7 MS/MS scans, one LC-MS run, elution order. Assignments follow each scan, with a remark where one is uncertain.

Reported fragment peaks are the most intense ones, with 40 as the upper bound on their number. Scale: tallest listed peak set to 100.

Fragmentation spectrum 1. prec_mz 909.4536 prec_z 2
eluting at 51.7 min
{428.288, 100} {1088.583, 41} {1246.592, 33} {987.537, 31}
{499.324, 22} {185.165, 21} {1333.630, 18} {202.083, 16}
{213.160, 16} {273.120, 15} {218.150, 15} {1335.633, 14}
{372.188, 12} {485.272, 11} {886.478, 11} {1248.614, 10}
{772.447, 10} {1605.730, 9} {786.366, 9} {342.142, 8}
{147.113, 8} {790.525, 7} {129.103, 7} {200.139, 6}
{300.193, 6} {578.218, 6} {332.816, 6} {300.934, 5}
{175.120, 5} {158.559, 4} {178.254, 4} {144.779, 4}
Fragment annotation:
mz,ion
147.113,y1
218.150,y2
428.288,y4
1246.592,y11
1333.630,y12
1605.730,y15
213.160,b2
300.193,b3
485.272,b5
129.103,y1-H2O
200.139,y2-H2O
185.165,a2
202.083,int. SN
273.120,int. SNA
372.188,int. VSNA
Proposed peptide: IVSNASC(cam)T(-h2o)TNC(cam)LSPLAK, probability 0.15 or IVSNASC(cam)TT(-h2o)NC(cam)LSPLAK, probability 0.15 or IVSNASC(cam)TTNC(cam)LS(-h2o)PLAK, probability 0.10 or anything else, probability 0.60
Too few site-determining ions to place the modification firmly.

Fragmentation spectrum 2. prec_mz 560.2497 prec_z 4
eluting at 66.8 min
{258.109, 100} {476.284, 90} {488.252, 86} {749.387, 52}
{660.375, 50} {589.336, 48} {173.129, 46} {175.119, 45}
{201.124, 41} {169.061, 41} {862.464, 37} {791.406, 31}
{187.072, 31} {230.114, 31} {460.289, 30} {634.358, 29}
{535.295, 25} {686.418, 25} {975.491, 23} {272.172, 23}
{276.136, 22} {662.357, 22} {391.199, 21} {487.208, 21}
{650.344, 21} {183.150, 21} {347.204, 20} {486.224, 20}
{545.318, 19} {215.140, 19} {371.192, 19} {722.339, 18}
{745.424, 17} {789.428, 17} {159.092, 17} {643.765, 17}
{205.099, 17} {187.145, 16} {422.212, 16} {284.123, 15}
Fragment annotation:
mz,ion
175.119,y1
391.199,y3
488.252,y4
187.072,b2
486.224,b5
169.061,b2-H2O
Proposed peptide: EGEGIEEC(cam)SGTEVKEDPESR at M+1, probability 0.70 or anything else, probability 0.30

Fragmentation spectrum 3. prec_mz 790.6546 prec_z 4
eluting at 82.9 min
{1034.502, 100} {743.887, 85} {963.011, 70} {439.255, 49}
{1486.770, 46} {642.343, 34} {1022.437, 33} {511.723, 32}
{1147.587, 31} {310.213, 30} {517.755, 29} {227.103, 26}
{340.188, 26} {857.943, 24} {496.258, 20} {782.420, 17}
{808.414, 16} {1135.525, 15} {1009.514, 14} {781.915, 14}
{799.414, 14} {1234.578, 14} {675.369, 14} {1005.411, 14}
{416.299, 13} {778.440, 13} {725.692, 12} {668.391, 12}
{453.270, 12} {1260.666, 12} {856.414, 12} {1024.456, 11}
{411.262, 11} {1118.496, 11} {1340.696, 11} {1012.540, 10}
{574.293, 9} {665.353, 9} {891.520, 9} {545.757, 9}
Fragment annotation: none made
Proposed peptide: no reliable match

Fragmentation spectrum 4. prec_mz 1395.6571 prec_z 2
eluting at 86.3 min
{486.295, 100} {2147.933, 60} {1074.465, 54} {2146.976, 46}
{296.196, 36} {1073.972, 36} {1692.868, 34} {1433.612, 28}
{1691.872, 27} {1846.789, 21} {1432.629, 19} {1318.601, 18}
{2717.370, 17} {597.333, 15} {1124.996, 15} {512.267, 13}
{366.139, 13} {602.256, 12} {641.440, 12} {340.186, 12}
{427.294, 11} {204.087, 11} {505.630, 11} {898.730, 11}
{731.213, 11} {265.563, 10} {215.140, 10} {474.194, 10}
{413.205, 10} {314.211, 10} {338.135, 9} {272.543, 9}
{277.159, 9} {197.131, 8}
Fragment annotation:
mz,ion
486.295,y4
1433.612,y11
1846.789,y15
2147.933,y18
1074.465,y18++
1124.996,y19++
215.140,b2
314.211,b3
427.294,b4
597.333,y5-H2O
197.131,b2-H2O
296.196,b3-H2O
340.186,int. EPI
602.256,int. PGFGDQ
Proposed peptide: LTVIDTPGFGDQINN(deam)ENC(cam)WEPIEK, probability 0.30 or LTVIDTPGFGDQINNEN(deam)C(cam)WEPIEK, probability 0.25 or LTVIDTPGFGDQIN(deam)NENC(cam)WEPIEK, probability 0.20 or LTVIDTPGFGDQ(deam)INNENC(cam)WEPIEK, probability 0.10 or anything else, probability 0.15
Too few site-determining ions to place the modification firmly.
Organism: Mus musculus

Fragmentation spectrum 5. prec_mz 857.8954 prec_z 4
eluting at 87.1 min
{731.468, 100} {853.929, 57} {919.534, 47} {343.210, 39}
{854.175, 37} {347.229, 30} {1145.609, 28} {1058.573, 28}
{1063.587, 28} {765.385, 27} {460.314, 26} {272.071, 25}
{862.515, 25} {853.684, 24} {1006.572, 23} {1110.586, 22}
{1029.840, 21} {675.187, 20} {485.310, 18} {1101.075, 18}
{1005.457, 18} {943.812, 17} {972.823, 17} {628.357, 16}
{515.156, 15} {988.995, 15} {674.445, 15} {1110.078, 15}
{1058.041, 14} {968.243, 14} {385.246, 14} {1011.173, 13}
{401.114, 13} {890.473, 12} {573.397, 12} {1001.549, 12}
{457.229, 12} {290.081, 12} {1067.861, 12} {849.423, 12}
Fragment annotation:
mz,ion
347.229,y3
460.314,y4
573.397,y5
674.445,y6
731.468,y7
862.515,y8
919.534,y9
1006.572,y10
1063.587,y11
1110.078,y23++
290.081,b2
968.243,b7
1101.075,y23-H2O++
272.071,b2-H2O
401.114,b3-H2O
515.156,b4-H2O
675.187,b5-H2O
385.246,int. GTLL
1110.586,y23++ 13C
Proposed peptide: EC(cam)ENC(cam)DC(cam)LQGFQLTHSLGGGTGSGMGTLLISK at M+1, probability 0.85 or anything else, probability 0.15
Molecular formula: C140H227N41O51S4
Intensity explained: 51%
Organism: Mus musculus
Order not shown by the fragments: E1-C2, E3-C7, L8-Q9, G10-T21, I30-K32

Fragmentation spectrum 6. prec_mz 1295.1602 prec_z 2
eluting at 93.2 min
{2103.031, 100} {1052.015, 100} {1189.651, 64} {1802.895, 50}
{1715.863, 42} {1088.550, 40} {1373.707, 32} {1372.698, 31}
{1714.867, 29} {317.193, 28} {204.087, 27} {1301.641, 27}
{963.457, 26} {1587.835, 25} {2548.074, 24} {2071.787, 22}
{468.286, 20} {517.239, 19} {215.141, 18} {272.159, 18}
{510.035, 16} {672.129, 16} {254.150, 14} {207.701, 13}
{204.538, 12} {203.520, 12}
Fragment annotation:
mz,ion
317.193,y3
1088.550,y10
1372.698,y13
1714.867,y17
2103.031,y21
1052.015,y21++
272.159,b3
254.150,b3-H2O
468.286,b5-H2O
215.141,int. LT
517.239,int. PGFSGA
1373.707,y13 13C
1715.863,y17 13C
Proposed peptide: LASLTPGFSGADVANVC(cam)NEAALIAAR at M+1, probability 0.90
Molecular formula: C111H182N32O37S
Intensity explained: 60%
Organism: Mus musculus
Order not shown by the fragments: L1-S3, L4-T5, P6-S9, G10-V13, A14-V16, C17-I23, A24-R26

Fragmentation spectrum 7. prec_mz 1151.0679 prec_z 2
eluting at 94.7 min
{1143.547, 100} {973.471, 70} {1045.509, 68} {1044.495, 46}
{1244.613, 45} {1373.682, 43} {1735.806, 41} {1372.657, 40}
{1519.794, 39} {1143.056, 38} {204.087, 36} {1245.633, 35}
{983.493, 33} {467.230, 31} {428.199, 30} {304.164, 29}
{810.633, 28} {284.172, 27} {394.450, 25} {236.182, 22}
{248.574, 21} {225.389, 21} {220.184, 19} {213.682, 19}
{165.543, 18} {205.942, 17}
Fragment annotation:
mz,ion
284.172,y2
973.471,y8
1044.495,y9
1244.613,y11
1373.682,y12
1735.806,y15
304.164,b3
467.230,b4
Proposed peptide: VGFYVNTFQ(deam)SIAGLEENFHK, probability 0.70 or VGFYVN(deam)TFQSIAGLEENFHK, probability 0.10 or anything else, probability 0.20
Too few site-determining ions to place the modification firmly.

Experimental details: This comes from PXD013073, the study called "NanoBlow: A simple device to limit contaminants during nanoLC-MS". Species: Mus musculus. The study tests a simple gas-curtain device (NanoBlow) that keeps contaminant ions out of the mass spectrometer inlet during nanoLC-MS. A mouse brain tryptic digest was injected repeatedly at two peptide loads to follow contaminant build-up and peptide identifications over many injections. The sample: material: brain tryptic digest; dose: 100 ng peptide injected. Protein digestion was performed with trypsin. Acquisition: HCD on Q Exactive.